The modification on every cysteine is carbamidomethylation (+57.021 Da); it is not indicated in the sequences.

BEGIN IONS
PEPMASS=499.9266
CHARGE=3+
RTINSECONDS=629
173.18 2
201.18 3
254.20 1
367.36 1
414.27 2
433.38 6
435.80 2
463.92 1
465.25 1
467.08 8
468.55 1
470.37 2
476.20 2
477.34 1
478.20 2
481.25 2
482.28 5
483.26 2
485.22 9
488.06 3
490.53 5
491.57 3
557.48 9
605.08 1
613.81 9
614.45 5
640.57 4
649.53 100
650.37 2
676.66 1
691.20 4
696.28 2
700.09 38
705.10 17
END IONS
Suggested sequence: VTALNEHASKDNAK, probability 0.99
PTMs: none | Backbone bonds with an ion: 4 of 13 | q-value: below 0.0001 | Observed mass: 1496.758 Da | Order not shown by the fragments: N5-K14
Labelled peaks: 557.48 y10++; 613.81 y11++; 649.53 y12++; 433.38 y12+++; 700.09 y13++; 467.08 y13+++; 481.25 b5-H2O; 482.28 b5-NH3; 173.18 a2; 483.26 b5-NH3 M+1

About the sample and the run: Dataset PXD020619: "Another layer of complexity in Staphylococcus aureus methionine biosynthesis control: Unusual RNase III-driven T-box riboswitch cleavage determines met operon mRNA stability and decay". The sample derives from Staphylococcus aureus subsp. aureus str. Newman. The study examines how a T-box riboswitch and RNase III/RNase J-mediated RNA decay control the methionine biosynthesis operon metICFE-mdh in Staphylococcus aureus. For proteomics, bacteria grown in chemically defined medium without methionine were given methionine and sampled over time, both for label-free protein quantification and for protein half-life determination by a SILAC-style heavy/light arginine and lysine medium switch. Glass-bead lysis, TCEP reduction, iodoacetamide alkylation, tryptic in-solution digest, C18 ZipTip desalting; nanoLC (20 cm C18, 180 min acetonitrile gradient) on Orbitrap Elite/Velos Pro, full scan at 60,000 resolution, top-20 CID MS/MS in ion trap. Experimental condition: strain: Newman; material: cells; medium: chemically defined medium without methionine; treatment: methionine addition after methionine deprivation; dose: 10 mM methionine; time: 240 min after methionine addition; method: Orbitrap Elite, label-free. Digestion: trypsin. Acquired with CID fragmentation. The fragment scans are low resolution (about ±0.5 m/z).